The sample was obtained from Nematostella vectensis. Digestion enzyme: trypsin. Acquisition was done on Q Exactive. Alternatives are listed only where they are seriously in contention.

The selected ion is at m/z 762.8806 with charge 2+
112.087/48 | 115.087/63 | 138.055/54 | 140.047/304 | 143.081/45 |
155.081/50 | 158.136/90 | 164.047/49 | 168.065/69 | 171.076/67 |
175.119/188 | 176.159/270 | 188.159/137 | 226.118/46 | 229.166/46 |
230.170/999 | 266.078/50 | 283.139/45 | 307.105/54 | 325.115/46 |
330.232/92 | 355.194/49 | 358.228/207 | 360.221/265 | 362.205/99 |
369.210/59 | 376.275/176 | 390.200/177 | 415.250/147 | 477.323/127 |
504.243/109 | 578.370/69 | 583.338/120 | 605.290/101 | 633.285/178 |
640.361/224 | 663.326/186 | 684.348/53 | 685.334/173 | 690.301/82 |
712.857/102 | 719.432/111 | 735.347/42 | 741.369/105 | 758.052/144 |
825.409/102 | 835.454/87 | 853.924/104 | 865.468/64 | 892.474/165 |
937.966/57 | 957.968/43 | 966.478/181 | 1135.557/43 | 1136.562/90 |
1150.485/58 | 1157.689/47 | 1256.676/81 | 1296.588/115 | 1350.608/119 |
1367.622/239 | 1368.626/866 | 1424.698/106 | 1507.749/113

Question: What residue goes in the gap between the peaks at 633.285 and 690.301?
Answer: Gap 57.016: glycine (G), residue mass 57.021.

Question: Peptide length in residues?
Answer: The peptide has 9 residues.

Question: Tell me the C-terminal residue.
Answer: Lysine, K.

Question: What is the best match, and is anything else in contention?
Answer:
* [TMT6plex]-C[Carbamidomethyl]NEGPC[Carbamidomethyl]TTK[TMT6plex] (0.99)

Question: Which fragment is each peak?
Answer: 230.170 intact tag | 633.285 b3 | 390.200 b1 | 376.275 y1 | 892.474 y6 | 477.323 y2 | 504.243 b2 | 605.290 a3 | 362.205 a1 | 835.454 y5 | 690.301 b4 | 578.370 y3 | 1135.557 y8

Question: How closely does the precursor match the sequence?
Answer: By calculation the m/z is 762.8812, which means an error of -0.8 ppm.

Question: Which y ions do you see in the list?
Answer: y1, y2, y3, y5, y6 and y8.

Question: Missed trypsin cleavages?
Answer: No missed sites.

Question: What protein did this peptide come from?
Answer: PLAC domain-containing protein (NEMVEDRAFT_v1g99266, A7RZX8), residues 360 to 368.